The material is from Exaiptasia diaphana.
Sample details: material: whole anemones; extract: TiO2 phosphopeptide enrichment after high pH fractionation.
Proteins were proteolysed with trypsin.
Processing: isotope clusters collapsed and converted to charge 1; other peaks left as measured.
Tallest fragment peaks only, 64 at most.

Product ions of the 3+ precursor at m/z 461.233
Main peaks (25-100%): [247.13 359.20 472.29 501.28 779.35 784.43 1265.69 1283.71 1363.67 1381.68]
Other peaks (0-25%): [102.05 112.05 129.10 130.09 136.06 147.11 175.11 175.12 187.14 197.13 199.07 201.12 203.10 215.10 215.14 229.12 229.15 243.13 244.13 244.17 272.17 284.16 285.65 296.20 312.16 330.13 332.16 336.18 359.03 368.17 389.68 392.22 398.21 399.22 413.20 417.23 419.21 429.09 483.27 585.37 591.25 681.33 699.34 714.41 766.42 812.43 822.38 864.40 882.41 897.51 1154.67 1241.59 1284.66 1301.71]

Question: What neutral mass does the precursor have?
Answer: 1380.677 Da, calculated as (m/z − 1.00728) × 3.

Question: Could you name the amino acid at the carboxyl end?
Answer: Arginine, i.e. R.

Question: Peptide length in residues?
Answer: Its length is 11 residues.

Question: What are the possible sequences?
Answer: ERSKS(ph)EILSPR (confident, 98%)

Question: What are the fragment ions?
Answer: 175.12 is y1 | 272.17 is y2 | 359.20 is y3 | 472.29 is y4 | 585.37 is y5 | 714.41 is y6 | 501.28 is b4 | 392.22 is y7-H3PO4++ | 1154.67 is y10-H3PO4 | 483.27 is b4-H2O | 285.65 is b5-H3PO4++ | 699.34 is b6-H3PO4 | 812.43 is b7-H3PO4 | 102.05 is a1 | 1381.68 is precursor

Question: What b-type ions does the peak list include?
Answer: b4.

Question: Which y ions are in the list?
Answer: y1, y2, y3, y4, y5 and y6.

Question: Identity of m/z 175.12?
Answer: The signal at m/z 175.12 is annotated y1: the last residue (R), charge 1+.

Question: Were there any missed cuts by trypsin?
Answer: 2 found, after R2 and K4.